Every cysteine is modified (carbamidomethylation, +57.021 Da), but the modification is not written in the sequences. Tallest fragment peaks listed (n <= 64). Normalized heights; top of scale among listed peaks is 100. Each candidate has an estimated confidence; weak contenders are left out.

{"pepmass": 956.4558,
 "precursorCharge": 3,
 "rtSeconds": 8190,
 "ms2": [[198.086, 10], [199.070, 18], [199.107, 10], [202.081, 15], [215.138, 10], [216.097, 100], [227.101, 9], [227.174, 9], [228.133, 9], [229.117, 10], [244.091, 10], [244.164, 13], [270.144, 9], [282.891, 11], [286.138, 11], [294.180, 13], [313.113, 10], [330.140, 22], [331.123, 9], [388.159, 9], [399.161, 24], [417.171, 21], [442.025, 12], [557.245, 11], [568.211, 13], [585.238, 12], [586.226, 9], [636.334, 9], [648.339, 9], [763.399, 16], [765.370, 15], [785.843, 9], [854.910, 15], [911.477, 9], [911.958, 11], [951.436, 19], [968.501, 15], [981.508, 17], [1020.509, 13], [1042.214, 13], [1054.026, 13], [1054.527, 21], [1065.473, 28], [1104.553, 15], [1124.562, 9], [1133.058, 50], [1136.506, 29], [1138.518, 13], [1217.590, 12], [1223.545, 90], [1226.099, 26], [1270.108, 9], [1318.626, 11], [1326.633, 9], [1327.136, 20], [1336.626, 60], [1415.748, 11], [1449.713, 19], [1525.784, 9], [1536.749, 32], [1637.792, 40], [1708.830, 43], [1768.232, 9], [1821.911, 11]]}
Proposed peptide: SQNSWGTGDLLATSLISANGEEMAMRK
ID confidence: confident
Formula: C119H195N35O43S2 | Calculated mass: 2866.3589 Da | Mass error: -4.7 ppm | Matched intensity: 74% | Bond coverage: 18 of 26 | Protein match: Lamin A (LMNA, A0A671W445) | Species: Sparus aurata | Measured neutral mass: 2866.346 Da
Peak identities:
b2-H2O 198.086
b2-NH3 199.070
NS internal 202.081
b2 216.097
LL internal 227.174
DL internal 229.117
GDL internal 286.138
b3-NH3 313.113
b3 330.140
GTGD internal 331.123
NSW internal 388.159
b4-H2O 399.161
b4 417.171
b5-H2O 585.238
b5-NH3 586.226
y5 636.334
y6 765.370
y16^2 854.910
y8 951.436
y20^2 1054.026
y20^2 M+1 1054.527
y9 1065.473
y21^2 1104.553
y22^2 1133.058
y10 1136.506
y23-NH3^2 1217.590
y11 1223.545
y23^2 1226.099
y12-H2O 1318.626
y25^2 1326.633
y25^2 M+1 1327.136
y12 1336.626
y13 1449.713
y14 1536.749
y15 1637.792
y16 1708.830
y17 1821.911

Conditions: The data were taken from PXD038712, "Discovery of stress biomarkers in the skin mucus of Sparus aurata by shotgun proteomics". Origin (species): Sparus aurata. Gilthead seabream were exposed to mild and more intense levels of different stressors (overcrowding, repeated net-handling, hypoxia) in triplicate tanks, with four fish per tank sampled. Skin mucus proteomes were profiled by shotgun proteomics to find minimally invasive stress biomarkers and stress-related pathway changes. Digested with trypsin. Data were collected on Q Exactive.